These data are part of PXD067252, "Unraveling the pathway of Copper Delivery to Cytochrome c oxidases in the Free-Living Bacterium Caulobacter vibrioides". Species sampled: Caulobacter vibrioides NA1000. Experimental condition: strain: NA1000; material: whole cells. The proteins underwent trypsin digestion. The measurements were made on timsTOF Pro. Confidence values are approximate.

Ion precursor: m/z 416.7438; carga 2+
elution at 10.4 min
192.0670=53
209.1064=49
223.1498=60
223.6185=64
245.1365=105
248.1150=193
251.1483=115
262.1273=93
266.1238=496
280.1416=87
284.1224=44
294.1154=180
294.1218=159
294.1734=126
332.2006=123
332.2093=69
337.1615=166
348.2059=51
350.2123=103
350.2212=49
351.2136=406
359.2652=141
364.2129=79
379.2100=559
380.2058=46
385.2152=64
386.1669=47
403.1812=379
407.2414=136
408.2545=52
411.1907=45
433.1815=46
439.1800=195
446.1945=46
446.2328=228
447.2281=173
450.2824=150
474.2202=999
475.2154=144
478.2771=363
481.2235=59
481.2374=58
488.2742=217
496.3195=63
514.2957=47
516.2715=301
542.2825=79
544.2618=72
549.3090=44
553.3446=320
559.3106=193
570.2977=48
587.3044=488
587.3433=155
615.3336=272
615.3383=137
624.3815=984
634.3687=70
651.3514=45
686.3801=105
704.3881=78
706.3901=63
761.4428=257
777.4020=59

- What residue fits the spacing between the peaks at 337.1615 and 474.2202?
  For a gap of 137.0587, the match is histidine (H), with residue mass 137.0589.

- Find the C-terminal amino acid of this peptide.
  Lysine [K].

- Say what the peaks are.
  {"y(3) +LVK": 359.27, "y(4) +H": 496.32, "y(5) +G": 553.34, "y(6) +A": 624.38, "y(7) +H": 761.44, "b(3) +AHA": 280.14, "b(4) +G": 337.16, "b(5) +H": 474.22, "b(6) +L": 587.30, "b(3)-H2O": 262.13, "a(6)": 559.31, "internal-HAG": 266.12, "internal-HLV": 350.22, "internal-AGHL": 379.21, "internal-HAGH": 403.18, "internal-GHLV": 407.24}

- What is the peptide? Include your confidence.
  AHAGHLVK
Confidence: confident, 99%